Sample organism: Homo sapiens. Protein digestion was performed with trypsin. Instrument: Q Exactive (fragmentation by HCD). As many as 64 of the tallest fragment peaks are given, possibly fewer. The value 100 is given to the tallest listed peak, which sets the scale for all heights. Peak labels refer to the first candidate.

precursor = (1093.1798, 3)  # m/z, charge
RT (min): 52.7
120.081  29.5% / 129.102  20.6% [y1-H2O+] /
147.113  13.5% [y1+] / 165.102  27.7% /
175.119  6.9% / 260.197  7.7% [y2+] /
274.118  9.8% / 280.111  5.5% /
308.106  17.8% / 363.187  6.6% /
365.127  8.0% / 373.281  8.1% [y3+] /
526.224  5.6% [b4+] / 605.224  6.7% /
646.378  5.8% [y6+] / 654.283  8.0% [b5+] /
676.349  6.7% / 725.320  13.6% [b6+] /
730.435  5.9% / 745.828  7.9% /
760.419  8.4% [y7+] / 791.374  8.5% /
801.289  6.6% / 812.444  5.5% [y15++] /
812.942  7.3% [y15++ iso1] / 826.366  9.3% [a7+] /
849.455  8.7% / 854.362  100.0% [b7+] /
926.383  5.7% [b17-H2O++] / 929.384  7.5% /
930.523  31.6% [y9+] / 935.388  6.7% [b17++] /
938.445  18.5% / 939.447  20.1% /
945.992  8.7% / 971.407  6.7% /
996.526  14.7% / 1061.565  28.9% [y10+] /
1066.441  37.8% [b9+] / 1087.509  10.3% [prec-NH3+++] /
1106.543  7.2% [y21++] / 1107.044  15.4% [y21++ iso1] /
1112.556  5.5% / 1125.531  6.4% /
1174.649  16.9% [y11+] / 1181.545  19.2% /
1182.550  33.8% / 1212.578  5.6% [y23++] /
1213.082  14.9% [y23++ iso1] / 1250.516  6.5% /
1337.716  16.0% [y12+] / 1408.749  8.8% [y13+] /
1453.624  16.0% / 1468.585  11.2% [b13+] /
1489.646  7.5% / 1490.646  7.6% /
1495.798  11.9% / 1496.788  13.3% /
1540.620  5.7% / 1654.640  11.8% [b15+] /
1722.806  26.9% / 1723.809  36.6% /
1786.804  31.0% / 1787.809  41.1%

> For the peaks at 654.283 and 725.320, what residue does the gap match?
It works out to 71.037, which fits alanine (A) (residue mass 71.037).

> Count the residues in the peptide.
The peptide has 30 residues.

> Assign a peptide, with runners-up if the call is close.
(pyro)-QREEQAEPDGTEDADKSAYLMGLNSADLLK [0.99]